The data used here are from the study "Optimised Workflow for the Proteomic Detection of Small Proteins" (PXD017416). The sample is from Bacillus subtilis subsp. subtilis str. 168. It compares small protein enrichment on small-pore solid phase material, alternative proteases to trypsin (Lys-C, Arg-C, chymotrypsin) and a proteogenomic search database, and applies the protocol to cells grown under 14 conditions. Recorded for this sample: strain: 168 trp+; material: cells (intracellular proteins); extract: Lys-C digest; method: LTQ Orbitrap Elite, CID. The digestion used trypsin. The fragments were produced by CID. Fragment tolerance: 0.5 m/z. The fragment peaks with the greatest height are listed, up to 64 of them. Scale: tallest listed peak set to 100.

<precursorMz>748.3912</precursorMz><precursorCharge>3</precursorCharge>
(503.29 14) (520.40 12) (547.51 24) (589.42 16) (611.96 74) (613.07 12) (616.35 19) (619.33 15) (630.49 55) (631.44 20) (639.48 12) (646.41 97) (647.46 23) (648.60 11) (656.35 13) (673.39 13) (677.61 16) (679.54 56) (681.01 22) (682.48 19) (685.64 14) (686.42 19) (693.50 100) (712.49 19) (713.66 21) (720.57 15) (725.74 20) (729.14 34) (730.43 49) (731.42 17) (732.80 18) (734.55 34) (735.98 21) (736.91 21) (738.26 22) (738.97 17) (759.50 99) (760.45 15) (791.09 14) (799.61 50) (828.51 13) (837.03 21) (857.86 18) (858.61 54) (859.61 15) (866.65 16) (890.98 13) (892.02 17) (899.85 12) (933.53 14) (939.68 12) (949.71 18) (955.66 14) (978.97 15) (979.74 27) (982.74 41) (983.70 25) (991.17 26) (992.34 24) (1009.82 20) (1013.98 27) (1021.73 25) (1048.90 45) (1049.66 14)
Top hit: PQEIREILNEYVIGQDQAK
P(correct): 99%
Lower-ranked matches: none found
Modified residues: none; Theoretical neutral mass: 2242.1594 Da; Matched intensity: 44%; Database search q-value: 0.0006; Organism: Bacillus subtilis; Observed mass: 2242.152 Da; Stretches of unproven order: P1-Q2, I4-I7, Q17-K19
Identified fragments:
693.50,b11++
759.50,y7
646.41,y6
611.96,b10++
630.49,y16+++
858.61,y8
799.61,b13++
979.74,b8
1021.73,y9
547.51,b9++
647.46,y6 iso1
1009.82,y17++
949.71,b16++
892.02,b15++
866.65,b7
589.42,y5
859.61,y8 iso1
760.45,y7 iso1